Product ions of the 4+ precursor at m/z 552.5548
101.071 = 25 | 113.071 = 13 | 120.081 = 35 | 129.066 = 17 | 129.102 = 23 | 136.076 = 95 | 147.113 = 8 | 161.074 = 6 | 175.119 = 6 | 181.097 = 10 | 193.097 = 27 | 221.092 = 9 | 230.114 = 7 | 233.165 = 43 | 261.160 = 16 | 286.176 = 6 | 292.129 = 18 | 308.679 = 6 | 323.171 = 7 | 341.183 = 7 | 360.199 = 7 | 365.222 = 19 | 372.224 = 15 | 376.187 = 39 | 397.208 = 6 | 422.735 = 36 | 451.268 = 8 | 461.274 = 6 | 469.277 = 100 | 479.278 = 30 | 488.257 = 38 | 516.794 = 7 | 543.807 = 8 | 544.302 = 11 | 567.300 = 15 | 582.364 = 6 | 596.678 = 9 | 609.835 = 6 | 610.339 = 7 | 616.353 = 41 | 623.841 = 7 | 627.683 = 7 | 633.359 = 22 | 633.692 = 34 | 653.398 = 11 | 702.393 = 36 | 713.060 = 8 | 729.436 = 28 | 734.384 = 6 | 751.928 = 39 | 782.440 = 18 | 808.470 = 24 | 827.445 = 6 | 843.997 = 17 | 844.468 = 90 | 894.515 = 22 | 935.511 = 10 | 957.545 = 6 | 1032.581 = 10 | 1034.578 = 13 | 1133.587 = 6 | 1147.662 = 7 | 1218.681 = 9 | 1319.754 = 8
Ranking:
1. AGYQTAIVGKWHLEAIPPGAK (confidence 99%)
Elemental formula: C103H159N27O27
Monoisotopic mass: 2206.1899 Da
Cleavages seen: 14 of 20
Residues the ladder does not order: A1-G2, T5-A6, G9-K10, H12-L13, P18-A20
Annotated peaks:
a2 101.071
b2 129.066
y1-H2O 129.102
imm(Y) 136.076
y1 147.113
internal-TAI 286.176
b3 292.129
internal-PPGA 323.171
y4 372.224
y5 469.277
y10^2 516.794
y6 582.364
y17^3 596.678
y11^2 609.835
y11^2 iso1 610.339
y7 653.398
y13^2 702.393
y14^2 751.928
y8 782.440
y15^2 808.470
y17^2 894.515
y10 1032.581

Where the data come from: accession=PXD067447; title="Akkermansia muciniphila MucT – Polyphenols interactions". The sample was obtained from Akkermansia muciniphila ATCC BAA-835. Sample details: strain: MucT (ATCC BAA-835); material: cells; medium: basal medium; treatment: vehicle control; time: 21 h. The proteins had been digested by trypsin. Fragmentation: HCD; instrument: Orbitrap Exploris 480.